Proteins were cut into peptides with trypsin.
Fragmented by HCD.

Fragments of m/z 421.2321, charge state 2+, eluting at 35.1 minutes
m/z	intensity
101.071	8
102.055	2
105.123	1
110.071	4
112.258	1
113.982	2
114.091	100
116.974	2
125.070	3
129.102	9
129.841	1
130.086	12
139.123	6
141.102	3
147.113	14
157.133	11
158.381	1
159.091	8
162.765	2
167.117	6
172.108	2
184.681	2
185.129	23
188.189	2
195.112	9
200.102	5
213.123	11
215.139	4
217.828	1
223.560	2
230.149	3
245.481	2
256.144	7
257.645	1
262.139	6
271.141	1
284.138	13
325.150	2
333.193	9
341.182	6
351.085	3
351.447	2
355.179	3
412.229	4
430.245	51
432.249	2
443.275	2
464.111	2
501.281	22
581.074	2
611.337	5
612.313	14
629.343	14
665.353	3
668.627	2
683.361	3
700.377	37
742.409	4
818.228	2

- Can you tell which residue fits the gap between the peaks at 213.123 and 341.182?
  Gap of 128.059 observed, consistent with residue mass 128.059 for glutamine (Q).

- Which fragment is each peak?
  - 147.113: y1 +K
- 333.193: y2 +W
- 430.245: y3 +P
- 501.281: y4 +A
- 629.343: y5 +Q
- 700.377: y6 +A
- 213.123: b2 +[+42.0106]-VA
- 341.182: b3 +Q
- 129.102: y1-H2O
- 130.086: y1-NH3
- 612.313: y5-NH3
- 195.112: b2-H2O
- 114.091: a1
- 185.129: a2
- 412.229: precursor-H2O^2
- 172.108: AQ-CO internal
- 200.102: AQ internal
- 256.144: PW-CO internal
- 271.141: AQA internal
- 284.138: PW internal
- 355.179: APW internal
- 101.071: Imm-Q
- 159.091: Imm-W

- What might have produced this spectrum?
  [+42.0106]-VAQAPWK
Probability correct: 99%

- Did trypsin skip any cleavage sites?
  It has none.